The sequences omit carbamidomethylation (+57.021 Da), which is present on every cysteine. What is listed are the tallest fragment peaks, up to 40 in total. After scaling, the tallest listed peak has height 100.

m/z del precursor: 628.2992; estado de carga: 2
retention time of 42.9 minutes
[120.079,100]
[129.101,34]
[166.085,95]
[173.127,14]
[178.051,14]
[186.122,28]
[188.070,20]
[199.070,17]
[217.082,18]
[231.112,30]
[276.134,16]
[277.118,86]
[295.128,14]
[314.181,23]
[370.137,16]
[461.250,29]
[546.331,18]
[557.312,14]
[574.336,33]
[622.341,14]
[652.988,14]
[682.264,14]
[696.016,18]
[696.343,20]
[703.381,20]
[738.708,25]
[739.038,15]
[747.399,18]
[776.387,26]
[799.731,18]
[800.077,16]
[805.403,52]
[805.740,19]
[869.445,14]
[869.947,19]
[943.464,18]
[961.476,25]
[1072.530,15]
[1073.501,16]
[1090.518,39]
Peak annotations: 120.079 is imm(F); 166.085 is y1; 277.118 is y2-H2O; 1090.518 is b10; 574.336 is b5; 461.250 is b4; 186.122 is b2; 961.476 is b9; 314.181 is b3; 703.381 is b6; 943.464 is b9-H2O; 217.082 is int(SE); 199.070 is int(SE-H2O); 276.134 is int(QF); 1073.501 is b10-NH3; 557.312 is b5-NH3; 682.264 is y6; 295.128 is y2
Sequences that fit:
- GKQFIENGSEF (99%)
Modifications: none; Elemental formula: C56H82N14O19; Theoretical neutral mass: 1254.5881 Da; Error: -3.4 ppm; Intensity explained: 57%; Bond coverage: 7 of 10; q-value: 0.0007; Taxon: Homo sapiens; Order not shown by the fragments: G1-K2, N7-S9

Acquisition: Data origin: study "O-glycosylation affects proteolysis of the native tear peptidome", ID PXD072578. Biological source: Homo sapiens. Sample conditions: material: tear fluid; extract: endogenous peptides (10 kDa filtrate). Data were acquired on peptides that had not been treated with a protease. The measurements used Orbitrap Eclipse as the mass spectrometer and HCD for fragmentation.